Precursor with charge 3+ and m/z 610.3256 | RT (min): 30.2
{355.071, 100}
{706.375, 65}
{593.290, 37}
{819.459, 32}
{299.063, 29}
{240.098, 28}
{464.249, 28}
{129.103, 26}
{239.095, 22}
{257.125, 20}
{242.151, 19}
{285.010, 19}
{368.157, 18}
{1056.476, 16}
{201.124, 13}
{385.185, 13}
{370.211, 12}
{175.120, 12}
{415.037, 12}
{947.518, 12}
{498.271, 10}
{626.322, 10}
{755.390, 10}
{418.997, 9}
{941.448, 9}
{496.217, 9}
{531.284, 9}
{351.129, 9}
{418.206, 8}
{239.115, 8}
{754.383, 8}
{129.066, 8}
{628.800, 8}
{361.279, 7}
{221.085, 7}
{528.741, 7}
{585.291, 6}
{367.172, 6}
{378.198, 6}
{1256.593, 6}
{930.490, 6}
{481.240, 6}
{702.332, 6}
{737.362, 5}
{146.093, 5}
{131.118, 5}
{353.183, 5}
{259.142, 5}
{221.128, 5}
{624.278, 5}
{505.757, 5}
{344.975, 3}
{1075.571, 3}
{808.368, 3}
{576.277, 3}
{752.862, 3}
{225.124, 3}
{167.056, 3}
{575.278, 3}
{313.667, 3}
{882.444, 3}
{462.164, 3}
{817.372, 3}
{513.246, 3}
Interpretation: LQQQQQQQILESTTR [99%]
Chemical formula: C75H129N25O28
Monoisotopic mass: 1827.9439 Da
Share of listed intensity explained: 38%
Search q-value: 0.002
Protein match: PH domain-containing protein DDB_G0275795 (DDB_G0275795, Q1ZXL0)
Termini: one end was not made by the enzyme
Interpreted peaks: y1 (175.120); b2-NH3 (225.124); b2 (242.151); y2-NH3 (259.142); b3-NH3 (353.183); b3 (370.211); int QQQ (385.185); y4 (464.249); b4-NH3 (481.240); b4 (498.271); int QQQQ (513.246); y5-H2O (575.278); y5 (593.290); b5 (626.322); y6 (706.375); b6-NH3 (737.362); b6 (754.383); y7 (819.459); b7 (882.444); y8-NH3 (930.490); y8 (947.518); y9 (1075.571)

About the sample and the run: Origin (species): Dictyostelium discoideum. The study identifies the PripA-TbcrA complex acting as a Rab GAP cascade during macropinosome maturation in Dictyostelium. Proteins bound to PripA-GFP were pulled down with anti-GFP beads, separated by SDS-PAGE, and each lane was cut into three slices for LC-MS/MS. The protein sample was treated with trypsin for digestion. MS2 spectra: HCD, acquired on Q Exactive.